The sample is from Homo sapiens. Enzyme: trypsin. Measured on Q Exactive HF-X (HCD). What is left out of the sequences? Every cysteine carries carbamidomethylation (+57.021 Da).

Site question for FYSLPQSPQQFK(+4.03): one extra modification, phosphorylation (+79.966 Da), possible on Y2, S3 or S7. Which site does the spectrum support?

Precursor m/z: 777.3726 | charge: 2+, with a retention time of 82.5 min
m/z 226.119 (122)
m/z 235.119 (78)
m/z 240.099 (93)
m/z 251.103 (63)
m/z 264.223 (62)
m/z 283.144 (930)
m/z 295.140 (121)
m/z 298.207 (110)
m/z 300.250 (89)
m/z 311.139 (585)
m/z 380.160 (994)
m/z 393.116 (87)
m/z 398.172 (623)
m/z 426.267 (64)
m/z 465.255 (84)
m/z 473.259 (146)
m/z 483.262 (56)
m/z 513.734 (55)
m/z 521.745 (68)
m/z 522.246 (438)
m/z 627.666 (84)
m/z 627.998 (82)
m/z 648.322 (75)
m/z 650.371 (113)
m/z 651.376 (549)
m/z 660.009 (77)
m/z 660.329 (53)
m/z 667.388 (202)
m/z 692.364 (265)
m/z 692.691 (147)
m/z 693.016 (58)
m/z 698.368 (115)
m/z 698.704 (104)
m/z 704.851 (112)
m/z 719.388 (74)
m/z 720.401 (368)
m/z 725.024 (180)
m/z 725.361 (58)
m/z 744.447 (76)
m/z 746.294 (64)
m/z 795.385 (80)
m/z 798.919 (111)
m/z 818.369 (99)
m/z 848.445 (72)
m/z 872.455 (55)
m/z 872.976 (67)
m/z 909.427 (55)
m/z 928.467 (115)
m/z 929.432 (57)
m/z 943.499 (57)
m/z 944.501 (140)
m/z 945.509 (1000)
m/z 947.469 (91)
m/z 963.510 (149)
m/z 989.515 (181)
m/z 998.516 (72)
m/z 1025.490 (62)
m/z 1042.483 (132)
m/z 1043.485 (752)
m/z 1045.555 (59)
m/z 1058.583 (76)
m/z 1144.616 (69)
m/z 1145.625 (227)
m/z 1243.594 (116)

Take b3 at 398.172, y8++ at 522.246 and y8 at 1043.485: this evidence fits S7 and not S3. Ion evidence (b2 at 311.139, b3 at 398.172 and y8 at 1043.485) fits S7, not Y2. The site is S7: FYSLPQS(+79.97)PQQFK(+4.03).

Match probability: 99%
Peak assignments:
- 298.21: y2 +FK(+4.03)
- 426.27: y3 +Q
- 651.38: y5 +PQ
- 818.37: y6 +S(+79.97)
- 1043.49: y8 +PQ
- 522.25: y8++
- 1243.59: y10 +SL
- 311.14: b2 +FY
- 398.17: b3 +S
- 720.40: y6-H3PO4
- 945.51: y8-H3PO4
- 473.26: y8-H3PO4++
- 513.73: y8-NH3++
- 1058.58: y9-H3PO4
- 1145.63: y10-H3PO4
- 380.16: b3-H2O
- 283.14: a2
- 226.12: int(PQ)
- 251.10: int(YS)
- 393.12: int(PQS(+79.97))